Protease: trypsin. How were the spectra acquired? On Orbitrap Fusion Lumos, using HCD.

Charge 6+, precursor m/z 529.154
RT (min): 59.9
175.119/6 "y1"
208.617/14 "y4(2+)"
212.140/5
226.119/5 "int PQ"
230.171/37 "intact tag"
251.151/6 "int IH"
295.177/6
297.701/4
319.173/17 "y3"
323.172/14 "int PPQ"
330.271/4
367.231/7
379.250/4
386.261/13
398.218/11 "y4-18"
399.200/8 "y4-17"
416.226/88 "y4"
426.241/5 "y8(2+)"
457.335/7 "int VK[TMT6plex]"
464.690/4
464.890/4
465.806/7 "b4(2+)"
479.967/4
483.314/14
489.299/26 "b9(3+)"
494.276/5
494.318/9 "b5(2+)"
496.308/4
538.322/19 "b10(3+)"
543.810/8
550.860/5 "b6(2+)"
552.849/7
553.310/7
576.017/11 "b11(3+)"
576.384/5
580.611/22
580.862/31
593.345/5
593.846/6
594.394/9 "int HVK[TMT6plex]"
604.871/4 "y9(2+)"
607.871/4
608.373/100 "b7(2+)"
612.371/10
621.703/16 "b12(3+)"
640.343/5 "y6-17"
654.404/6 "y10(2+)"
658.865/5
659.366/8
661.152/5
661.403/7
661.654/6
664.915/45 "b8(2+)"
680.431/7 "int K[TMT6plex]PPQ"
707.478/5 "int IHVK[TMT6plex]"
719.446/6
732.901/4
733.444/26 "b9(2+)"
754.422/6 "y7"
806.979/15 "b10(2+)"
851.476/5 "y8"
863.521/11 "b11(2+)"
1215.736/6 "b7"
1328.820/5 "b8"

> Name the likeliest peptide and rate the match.
[TMT6plex]-TK[TMT6plex]IEGLDIHFIHVK[TMT6plex]PPQLPSGR
Probability: 0.99

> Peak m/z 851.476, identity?
m/z 851.476, ion y8, the last 8 residues (PPQLPSGR), charge 1+.

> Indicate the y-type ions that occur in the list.
y1, y3, y4, y7, y8, y9 and y10.